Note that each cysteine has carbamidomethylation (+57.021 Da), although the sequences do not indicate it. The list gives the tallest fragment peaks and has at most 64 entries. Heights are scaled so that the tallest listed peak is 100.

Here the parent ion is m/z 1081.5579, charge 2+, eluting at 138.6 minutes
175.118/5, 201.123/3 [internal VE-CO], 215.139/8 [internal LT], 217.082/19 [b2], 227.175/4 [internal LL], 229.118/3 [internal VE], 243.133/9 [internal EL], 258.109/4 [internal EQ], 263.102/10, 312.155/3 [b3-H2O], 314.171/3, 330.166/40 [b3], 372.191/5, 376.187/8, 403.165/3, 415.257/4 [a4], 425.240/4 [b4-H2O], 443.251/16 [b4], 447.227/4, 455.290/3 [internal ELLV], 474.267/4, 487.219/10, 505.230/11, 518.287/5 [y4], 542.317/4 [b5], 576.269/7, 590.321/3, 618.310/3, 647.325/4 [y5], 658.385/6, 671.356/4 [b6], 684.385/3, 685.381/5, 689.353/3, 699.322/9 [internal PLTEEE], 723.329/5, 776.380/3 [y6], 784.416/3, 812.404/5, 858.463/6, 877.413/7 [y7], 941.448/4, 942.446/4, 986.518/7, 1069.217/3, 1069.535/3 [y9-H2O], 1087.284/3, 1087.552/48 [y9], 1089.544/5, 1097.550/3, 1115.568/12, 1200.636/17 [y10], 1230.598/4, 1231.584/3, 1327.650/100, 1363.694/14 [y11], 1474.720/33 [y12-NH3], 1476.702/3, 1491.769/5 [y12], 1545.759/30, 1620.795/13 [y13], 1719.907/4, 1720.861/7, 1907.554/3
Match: SELLVEQYLPLTEEELEK
ID confidence: confident, 99%
Theoretical neutral mass: 2161.1042 Da | Organism: Homo sapiens | Observed mass: 2161.101 Da

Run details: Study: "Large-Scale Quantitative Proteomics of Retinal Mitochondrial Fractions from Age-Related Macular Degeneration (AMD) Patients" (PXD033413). The specimen is from Homo sapiens. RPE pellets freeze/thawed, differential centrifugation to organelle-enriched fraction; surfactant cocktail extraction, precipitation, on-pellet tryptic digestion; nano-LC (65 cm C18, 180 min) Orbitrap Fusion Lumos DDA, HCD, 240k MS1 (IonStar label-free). Sample details: material: retinal pigment epithelium, organelle-enriched fraction; clinical group: no AMD (Minnesota Grading System stage 1). Enzyme: trypsin. Acquired on Orbitrap Fusion Lumos.